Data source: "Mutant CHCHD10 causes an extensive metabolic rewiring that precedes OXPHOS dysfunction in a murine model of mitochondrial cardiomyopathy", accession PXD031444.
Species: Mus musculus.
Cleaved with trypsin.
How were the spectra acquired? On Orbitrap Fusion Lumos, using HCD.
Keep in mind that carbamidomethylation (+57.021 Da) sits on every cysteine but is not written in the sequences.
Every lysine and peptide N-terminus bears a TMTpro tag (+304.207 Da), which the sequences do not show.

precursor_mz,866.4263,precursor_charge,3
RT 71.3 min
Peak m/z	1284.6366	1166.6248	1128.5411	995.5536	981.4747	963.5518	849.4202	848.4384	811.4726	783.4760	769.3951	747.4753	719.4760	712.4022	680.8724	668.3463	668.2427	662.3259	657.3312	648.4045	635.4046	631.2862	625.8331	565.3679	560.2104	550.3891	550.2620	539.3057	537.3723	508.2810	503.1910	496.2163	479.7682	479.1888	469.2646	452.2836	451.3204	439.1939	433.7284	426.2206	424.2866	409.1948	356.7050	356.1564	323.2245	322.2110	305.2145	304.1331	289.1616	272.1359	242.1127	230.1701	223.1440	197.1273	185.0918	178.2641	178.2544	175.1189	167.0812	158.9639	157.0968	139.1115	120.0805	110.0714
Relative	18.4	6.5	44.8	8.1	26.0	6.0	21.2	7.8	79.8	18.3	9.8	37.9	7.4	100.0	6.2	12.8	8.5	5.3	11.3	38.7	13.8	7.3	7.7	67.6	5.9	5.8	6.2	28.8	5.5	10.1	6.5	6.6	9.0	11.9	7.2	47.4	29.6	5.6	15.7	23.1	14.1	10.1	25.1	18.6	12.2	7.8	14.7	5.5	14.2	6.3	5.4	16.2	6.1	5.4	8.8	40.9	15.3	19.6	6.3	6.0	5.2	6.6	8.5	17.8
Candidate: FIM(+15.99)VPSGNM(+15.99)GVFDPTEIHNR, high
PTMs: oxidation on M3 and oxidation on M9
Elemental formula: C108[13C]7H178N28[15N]2O34S2
Precursor mass error: -6.5 ppm
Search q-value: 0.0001
Protein match: Protein cornichon homolog 4 (Cnih4, Q9CX13)
Measured neutral mass: 2596.257 Da
Labelled peaks: 175.1189 = y1+ | 289.1616 = y2+ | 426.2206 = y3+ | 539.3057 = y4+ | 668.3463 = y5+ | 769.3951 = y6+ | 433.7284 = y7++ | 981.4747 = y8+ | 1128.5411 = y9+ | 1284.6366 = y11+ | 452.2836 = b1+ | 565.3679 = b2+ | 712.4022 = b3+ | 811.4726 = b4+ | 995.5536 = b6+ | 1166.6248 = b8+ | 272.1359 = y2-NH3+ | 409.1948 = y3-NH3+ | 848.4384 = y7-H2O+ | 849.4202 = y7-NH3+ | 648.4045 = b3-CH4SO+ | 747.4753 = b4-CH4SO+ | 424.2866 = a1+ | 537.3723 = a2+ | 783.4760 = a4+ | 157.0968 = int GV | 167.0812 = int PS-H2O | 185.0918 = int PS | 197.1273 = int VP | 242.1127 = int PSG | 304.1331 = int M(+15.99)GV | 356.1564 = int PSGN | 503.1910 = int PSGNM(+15.99) | 560.2104 = int PSGNM(+15.99)G | 110.0714 = Imm-H | 120.0805 = Imm-F | 305.2145 = cleaved tag